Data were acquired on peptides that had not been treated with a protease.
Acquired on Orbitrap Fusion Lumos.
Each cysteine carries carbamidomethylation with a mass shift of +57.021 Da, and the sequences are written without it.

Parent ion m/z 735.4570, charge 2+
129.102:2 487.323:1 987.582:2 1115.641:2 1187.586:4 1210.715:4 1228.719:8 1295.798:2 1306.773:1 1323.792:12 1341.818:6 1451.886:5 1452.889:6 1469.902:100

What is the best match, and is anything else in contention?
KLIQEKKDNLLK (confidence 99%)

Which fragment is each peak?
[(487.323, "y4"), (987.582, "y8"), (1115.641, "y9"), (1228.719, "y10"), (1341.818, "y11"), (1210.715, "b10"), (1323.792, "b11"), (129.102, "y1-H2O"), (1306.773, "b11-NH3"), (1295.798, "a11"), (1469.902, "parent")]

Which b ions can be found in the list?
b10 and b11.